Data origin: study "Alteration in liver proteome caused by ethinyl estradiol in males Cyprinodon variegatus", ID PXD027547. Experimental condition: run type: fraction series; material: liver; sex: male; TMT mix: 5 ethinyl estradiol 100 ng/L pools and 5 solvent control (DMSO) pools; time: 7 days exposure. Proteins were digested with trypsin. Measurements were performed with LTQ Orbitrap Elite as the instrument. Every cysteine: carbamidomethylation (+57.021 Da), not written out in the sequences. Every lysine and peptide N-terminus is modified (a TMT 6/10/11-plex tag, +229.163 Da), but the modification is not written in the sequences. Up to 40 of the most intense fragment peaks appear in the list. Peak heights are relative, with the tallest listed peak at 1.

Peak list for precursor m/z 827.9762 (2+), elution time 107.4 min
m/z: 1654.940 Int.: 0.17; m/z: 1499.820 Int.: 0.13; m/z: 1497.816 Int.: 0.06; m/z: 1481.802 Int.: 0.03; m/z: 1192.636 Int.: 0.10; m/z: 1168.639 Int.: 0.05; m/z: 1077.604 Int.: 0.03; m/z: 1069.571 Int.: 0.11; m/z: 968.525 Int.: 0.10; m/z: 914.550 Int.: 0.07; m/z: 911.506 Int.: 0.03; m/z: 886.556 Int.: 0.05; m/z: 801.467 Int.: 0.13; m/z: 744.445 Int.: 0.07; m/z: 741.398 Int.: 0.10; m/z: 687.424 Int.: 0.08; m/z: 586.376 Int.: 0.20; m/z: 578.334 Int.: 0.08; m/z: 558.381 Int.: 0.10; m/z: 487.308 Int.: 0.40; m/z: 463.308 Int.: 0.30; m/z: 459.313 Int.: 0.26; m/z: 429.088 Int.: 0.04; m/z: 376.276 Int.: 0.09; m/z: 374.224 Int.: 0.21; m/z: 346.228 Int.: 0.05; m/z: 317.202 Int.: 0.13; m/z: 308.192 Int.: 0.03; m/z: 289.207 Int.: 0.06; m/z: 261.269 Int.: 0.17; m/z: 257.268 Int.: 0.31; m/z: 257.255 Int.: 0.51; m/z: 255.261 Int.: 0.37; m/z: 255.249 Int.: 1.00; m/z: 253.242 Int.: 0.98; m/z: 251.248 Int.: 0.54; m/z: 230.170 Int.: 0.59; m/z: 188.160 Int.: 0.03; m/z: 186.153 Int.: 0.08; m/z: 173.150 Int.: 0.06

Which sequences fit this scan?
#1 SGLVTGGLYDSK	almost certain, 99%

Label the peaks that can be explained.
230.170 intact tag, 289.207 a1, 317.202 b1, 346.228 a2, 374.224 b2, 376.276 y1, 459.313 a3, 463.308 y2, 487.308 b3, 558.381 a4, 578.334 y3, 586.376 b4, 687.424 b5, 741.398 y4, 744.445 b6, 801.467 b7, 886.556 a8, 911.506 y6, 914.550 b8, 968.525 y7, 1069.571 y8, 1077.604 b9, 1168.639 y9, 1192.636 b10, 1654.940 precursor

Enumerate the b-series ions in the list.
b1, b2, b3, b4, b5, b6, b7, b8, b9 and b10.

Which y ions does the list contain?
y1, y2, y3, y4, y6, y7, y8 and y9.